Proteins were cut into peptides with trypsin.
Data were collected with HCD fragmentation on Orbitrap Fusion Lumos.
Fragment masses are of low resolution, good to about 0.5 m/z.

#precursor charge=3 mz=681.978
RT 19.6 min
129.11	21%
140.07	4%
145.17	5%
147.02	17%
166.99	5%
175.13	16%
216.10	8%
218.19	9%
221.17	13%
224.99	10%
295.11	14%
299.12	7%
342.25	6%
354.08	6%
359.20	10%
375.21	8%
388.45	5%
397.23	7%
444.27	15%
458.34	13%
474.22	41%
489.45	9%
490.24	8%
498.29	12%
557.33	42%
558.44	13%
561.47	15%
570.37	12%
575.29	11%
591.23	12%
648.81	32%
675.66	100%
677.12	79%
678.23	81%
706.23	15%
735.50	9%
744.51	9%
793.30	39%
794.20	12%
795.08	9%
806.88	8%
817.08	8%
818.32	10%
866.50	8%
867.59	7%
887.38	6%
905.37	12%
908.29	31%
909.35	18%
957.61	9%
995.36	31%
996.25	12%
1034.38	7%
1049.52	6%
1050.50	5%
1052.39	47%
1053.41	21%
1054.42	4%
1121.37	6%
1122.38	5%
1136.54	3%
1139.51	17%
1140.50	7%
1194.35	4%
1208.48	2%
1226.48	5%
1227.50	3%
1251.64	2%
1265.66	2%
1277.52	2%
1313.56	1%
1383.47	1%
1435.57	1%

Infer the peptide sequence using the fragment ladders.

Precursor at m/z 681.978 and 3+, hence neutral mass 2042.912 Da.

y series from the C-terminal end, starting value H2O + H+ (19.018):
y1 147.02: +128.00 = K/Q
y3 375.21: +228.19 = a gap that fits D + L/I, or E + V, or M + P, or N + N (order open)
y5 591.23: +216.02 = a gap that fits C + L/I, or D + T, or E + S (order open)
y6 706.23: +115.00 = D
y7 793.30: +87.07 = S
y8 908.29: +114.99 = D
y9 995.36: +87.07 = S
y10 1052.39: +57.03 = G
y11 1139.51: +87.12 = S
y12 1226.48: +86.97 = S
y13 1313.56: +87.08 = S
From the final y ion to the full peptide (MH+): 730.36 = unidentified residues

Reading the b ions from the N-terminus, with a proton (1.007) as the start:
b2 216.10: +215.09 = a gap that fits K/Q + S, or N + T (order open)
b4 458.34: +242.24 = a gap that fits E + L/I, or K/Q + N (order open)
b5 557.33: +98.99 = V
b 818.32: +260.99 = a gap that fits F + N, or M(+15.99) + N (order open)
b 905.37: +87.05 = S
b 1049.52: +144.15 = a gap that fits G + S (order open)
b 1136.54: +87.02 = S
b 1251.64: +115.10 = D

Given the precursor mass, the b ion at 557.33 and the y ion at 1313.56 break bonds that are 174.04 apart: a gap that fits A + C, or S + S (order open)

Result: <215.09><242.24>V<174.04>SSSGSDSD<216.02><228.19>(K/Q), incomplete where a mass is shown.

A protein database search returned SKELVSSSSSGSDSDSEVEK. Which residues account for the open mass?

- SK: calculated 215.127, observed 215.09
- EL: calculated 242.127, observed 242.24
- SS: calculated 174.064, observed 174.04
- SE: calculated 216.075, observed 216.02
- VE: calculated 228.111, observed 228.19
Total: 2042.913 Da calculated, 2042.912 Da from the precursor.

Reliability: 99%
Labelled peaks:
m/z 147.02: y1
m/z 375.21: y3
m/z 591.23: y5
m/z 706.23: y6
m/z 354.08: y6++
m/z 793.30: y7
m/z 397.23: y7++
m/z 908.29: y8
m/z 995.36: y9
m/z 498.29: y9++
m/z 1052.39: y10
m/z 1139.51: y11
m/z 570.37: y11++
m/z 1226.48: y12
m/z 1313.56: y13
m/z 744.51: y15++
m/z 216.10: b2
m/z 458.34: b4
m/z 557.33: b5
m/z 818.32: b8
m/z 905.37: b9
m/z 1049.52: b11
m/z 1136.54: b12
m/z 1251.64: b13
m/z 129.11: y1-H2O
m/z 1034.38: y10-H2O
m/z 1121.37: y11-H2O
m/z 1208.48: y12-H2O
m/z 887.38: b9-H2O
m/z 1435.57: b15-H2O
m/z 675.66: precursor-H2O+++
m/z 558.44: b5 M+1
m/z 794.20: y7 M+1
m/z 909.35: y8 M+1
m/z 996.25: y9 M+1
m/z 1050.50: b11 M+1
m/z 1053.41: y10 M+1
m/z 1140.50: y11 M+1
m/z 1227.50: y12 M+1